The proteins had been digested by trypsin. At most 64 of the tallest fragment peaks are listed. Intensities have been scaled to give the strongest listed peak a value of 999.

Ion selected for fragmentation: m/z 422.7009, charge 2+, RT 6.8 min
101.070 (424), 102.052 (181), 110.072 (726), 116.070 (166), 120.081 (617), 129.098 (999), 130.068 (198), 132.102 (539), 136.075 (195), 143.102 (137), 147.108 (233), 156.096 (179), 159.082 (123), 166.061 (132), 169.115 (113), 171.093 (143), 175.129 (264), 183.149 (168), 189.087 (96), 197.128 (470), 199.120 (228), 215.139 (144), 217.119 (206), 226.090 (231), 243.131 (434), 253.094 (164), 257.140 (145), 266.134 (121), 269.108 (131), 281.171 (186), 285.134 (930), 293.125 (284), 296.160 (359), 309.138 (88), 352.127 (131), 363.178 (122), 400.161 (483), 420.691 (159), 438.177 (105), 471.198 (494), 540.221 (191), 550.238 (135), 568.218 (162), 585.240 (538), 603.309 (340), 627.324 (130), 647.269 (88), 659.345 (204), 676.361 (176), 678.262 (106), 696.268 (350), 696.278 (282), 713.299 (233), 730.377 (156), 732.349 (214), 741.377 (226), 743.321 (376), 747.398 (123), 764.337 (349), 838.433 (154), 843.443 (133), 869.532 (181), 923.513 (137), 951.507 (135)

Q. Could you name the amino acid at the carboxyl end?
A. L/I = leucine or isoleucine.

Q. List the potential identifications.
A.
#1 FHN(deam)ANQL (prob. 95%)

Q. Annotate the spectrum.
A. 285.134 b2, 110.072 imm H, 120.081 imm F, 132.102 y1, 585.240 b5, 471.198 b4, 400.161 b3, 243.131 y2-17, 101.070 imm Q, 293.125 b5(2+), 696.278 b6-17, 713.299 b6, 568.218 b5-17, 257.140 a2

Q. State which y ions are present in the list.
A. y1.

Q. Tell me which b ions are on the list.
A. b2, b3, b4, b5 and b6.